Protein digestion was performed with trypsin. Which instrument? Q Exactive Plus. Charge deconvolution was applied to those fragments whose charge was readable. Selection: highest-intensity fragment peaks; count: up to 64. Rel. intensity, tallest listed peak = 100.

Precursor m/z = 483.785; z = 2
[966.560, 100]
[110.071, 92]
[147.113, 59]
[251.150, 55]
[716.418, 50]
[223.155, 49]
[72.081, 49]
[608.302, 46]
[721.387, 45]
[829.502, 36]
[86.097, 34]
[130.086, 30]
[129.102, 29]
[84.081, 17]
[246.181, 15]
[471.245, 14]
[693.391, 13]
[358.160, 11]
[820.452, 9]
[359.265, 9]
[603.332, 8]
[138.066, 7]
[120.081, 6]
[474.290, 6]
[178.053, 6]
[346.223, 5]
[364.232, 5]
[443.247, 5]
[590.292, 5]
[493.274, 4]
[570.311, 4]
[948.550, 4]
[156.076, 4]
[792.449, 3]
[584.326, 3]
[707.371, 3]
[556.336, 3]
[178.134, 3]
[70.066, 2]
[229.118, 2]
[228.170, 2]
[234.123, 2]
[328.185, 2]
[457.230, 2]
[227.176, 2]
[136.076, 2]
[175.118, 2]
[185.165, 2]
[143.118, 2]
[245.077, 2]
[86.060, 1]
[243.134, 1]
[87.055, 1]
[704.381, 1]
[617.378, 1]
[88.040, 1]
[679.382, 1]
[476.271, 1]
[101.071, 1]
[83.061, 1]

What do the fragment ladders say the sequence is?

The precursor's neutral mass is 965.555 Da, given m/z 483.785 and charge 2+.

y series, read from the C-terminus, starting from water plus a proton (19.018):
y1 147.113: +128.095 = K
y2 246.181: +99.068 = V
y3 359.265: +113.084 = L/I
y4 474.290: +115.025 = D
y5 603.332: +129.042 = E
y6 716.418: +113.086 = L/I
y7 829.502: +113.084 = L/I
Between the last y ion and the whole peptide (MH+): 137.06 = H

Start at 1.007 (a proton) and follow the b series from the N-terminus:
b2 251.150: +250.143 = a gap consistent with H + L/I
b3 364.232: +113.082 = L/I
b4 493.274: +129.042 = E
b5 608.302: +115.028 = D
b6 721.387: +113.085 = L/I
b7 820.452: +99.065 = V
Spacing between the final b ion and MH+ minus water: 128.10 = K

The matching sequence is HLLEDLVK, which has a calculated mass of 965.555 Da. The masses do not tell L from I, so that choice is not read from the ladders.

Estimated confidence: 0.99
Peaks accounted for:
72.081  imm. V
84.081  imm. K-NH3
86.097  imm. L/I
88.040  imm. D
110.071  imm. H
129.102  y(1)-H2O
130.086  y(1)-NH3
147.113  y(1)
223.155  a(2)
227.176  int. LL
228.170  y(2)-H2O
229.118  int. DL
243.134  int. LE
245.077  int. ED
246.181  y(2)
251.150  b(2)
328.185  int. DLV
346.223  b(3)-H2O
358.160  int. LED
359.265  y(3)
364.232  b(3)
457.230  int. EDLV
471.245  int. LLED
474.290  y(4)
493.274  b(4)
590.292  b(5)-H2O
603.332  y(5)
608.302  b(5)
693.391  a(6)
716.418  y(6)
721.387  b(6)
820.452  b(7)
829.502  y(7)
966.560  precursor